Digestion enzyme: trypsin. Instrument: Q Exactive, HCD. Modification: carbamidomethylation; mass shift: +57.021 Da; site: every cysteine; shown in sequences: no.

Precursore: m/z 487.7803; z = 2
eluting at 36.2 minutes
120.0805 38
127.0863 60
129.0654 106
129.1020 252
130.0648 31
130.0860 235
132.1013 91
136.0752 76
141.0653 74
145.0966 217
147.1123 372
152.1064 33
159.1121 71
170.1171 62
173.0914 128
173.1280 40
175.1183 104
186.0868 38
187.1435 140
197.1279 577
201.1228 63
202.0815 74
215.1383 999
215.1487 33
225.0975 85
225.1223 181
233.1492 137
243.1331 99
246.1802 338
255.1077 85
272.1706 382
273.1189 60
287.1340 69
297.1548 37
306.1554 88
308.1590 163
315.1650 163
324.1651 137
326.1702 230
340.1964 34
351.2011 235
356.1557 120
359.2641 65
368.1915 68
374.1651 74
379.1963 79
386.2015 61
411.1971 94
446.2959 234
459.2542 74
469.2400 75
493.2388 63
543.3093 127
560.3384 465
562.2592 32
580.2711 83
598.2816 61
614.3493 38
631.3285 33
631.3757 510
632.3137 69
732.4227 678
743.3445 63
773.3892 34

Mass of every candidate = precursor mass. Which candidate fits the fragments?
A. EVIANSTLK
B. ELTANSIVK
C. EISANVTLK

B
Matched b and y fragment ions: 1 for A, 8 for B and 3 for C.

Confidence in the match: 99%
Explained peaks:
m/z 147.1123: y1
m/z 246.1802: y2
m/z 359.2641: y3
m/z 446.2959: y4
m/z 560.3384: y5
m/z 631.3757: y6
m/z 732.4227: y7
m/z 243.1331: b2
m/z 129.1020: y1-H2O
m/z 130.0860: y1-NH3
m/z 543.3093: y5-NH3
m/z 614.3493: y6-NH3
m/z 225.1223: b2-H2O
m/z 326.1702: b3-H2O
m/z 598.2816: b6-H2O
m/z 215.1383: a2
m/z 145.0966: int. TA-CO
m/z 173.0914: int. TA
m/z 173.1280: int. SI-CO
m/z 186.0868: int. AN
m/z 201.1228: int. SI
m/z 202.0815: int. NS
m/z 255.1077: int. ANS-H2O
m/z 273.1189: int. ANS
m/z 287.1340: int. TAN
m/z 297.1548: int. NSI-H2O
m/z 315.1650: int. NSI
m/z 374.1651: int. TANS
m/z 386.2015: int. ANSI